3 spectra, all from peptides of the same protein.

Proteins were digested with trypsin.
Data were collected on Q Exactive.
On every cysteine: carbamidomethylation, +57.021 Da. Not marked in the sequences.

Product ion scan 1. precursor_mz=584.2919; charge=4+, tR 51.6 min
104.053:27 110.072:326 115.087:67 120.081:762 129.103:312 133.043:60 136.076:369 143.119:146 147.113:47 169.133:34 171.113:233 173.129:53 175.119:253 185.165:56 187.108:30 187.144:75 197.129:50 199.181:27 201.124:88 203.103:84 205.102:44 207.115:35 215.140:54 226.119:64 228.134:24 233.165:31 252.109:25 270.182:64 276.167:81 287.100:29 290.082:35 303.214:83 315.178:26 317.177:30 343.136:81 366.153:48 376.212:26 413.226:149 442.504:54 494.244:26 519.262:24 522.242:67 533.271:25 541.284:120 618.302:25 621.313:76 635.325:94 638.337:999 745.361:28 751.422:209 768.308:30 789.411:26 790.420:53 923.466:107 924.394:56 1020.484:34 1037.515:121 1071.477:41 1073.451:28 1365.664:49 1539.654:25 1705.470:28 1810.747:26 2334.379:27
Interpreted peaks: y1 +R (175.119), y2 +T (276.167), y3 +H (413.226), y3²⁺ (207.115), y4 +Q (541.284), y5 +P (638.337), y6 +L (751.422), y6²⁺ (376.212), y8 +GD (923.466), y9 +N (1037.515), y9²⁺ (519.262), b2 +LG (171.113), b3 +V (270.182), b6 +NNH (635.325), y5-NH3 (621.313), y9-NH3 (1020.484), b6-NH3 (618.302), a2 (143.119), int. PQ (226.119), int. LN (228.134), int. NH (252.109), int. NGD (287.100), int. CE (290.082), int. NNH (366.153), H immonium (110.072), F immonium (120.081), C(cam) immonium (133.043)
Interpretation: LGVNNHICEFLNGDLPQHTR (secure)

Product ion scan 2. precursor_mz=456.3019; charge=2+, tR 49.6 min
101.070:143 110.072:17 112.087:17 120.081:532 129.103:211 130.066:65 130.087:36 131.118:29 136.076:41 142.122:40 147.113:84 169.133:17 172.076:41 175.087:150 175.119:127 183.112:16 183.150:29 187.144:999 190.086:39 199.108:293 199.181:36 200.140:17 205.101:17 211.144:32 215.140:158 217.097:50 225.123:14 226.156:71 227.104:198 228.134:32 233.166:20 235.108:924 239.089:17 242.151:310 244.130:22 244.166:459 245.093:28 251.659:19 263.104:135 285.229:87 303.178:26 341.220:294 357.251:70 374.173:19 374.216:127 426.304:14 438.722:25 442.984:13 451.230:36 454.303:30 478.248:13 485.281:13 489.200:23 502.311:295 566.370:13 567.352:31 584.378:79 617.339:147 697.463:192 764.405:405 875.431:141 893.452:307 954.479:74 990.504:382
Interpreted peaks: y1 +K (147.113), y2 +P (244.166), y3 +L (357.251), y5 +QV (584.378), y6 +L (697.463), b2 +TL (215.140), y1-H2O (129.103), y1-NH3 (130.087), y2-H2O (226.156), y5-NH3 (567.352), a2 (187.144), int. LQV (341.220), int. LLQV (454.303), Q immonium (101.070)
Interpretation: TLLQVLPK (secure)
Another precursor seems to contribute: DFLPEFDKAQR (3+), giving y1 (175.119), b2 (263.104), y2 (303.178), y3 (374.216), y4 (502.311), y5 (617.339), y6 (764.405), y7 (893.452), y8 (990.504)

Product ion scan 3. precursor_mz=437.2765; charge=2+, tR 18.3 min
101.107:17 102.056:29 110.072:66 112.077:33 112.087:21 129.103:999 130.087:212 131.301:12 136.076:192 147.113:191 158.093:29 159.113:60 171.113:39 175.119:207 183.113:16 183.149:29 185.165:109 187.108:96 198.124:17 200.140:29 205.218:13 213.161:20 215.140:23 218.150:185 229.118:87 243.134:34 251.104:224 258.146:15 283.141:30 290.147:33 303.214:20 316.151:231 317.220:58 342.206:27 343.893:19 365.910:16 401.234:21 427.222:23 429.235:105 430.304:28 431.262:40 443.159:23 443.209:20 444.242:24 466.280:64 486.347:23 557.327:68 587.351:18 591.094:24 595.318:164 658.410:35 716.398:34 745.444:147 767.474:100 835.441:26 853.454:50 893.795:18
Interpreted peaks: y1 +K (147.113), y2 +A (218.150), y3 +V (317.220), y4 +I (430.304), y6 +VE (658.410), y7 +S (745.444), b4 (444.242), b5 +I (557.327), y1-H2O (129.103), y1-NH3 (130.087), y2-H2O (200.140), b2-H2O (198.124), b4-NH3 (427.222), a1 (101.107), int. SVE (316.151), int. SVEI (429.235), E immonium (102.056)
Interpretation: KSVEIVAK (secure)

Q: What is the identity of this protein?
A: ATP-dependent RNA helicase RhlB (Modular protein) (FUT82_12175, A0A0B7GRH9, Treponema phagedenis).

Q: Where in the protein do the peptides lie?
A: TLLQVLPK (168-175), KSVEIVAK (254-261), LGVNNHICEFLNGDLPQHTR (263-282).

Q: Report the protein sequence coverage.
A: Together they cover 36 out of 539 residues (7%).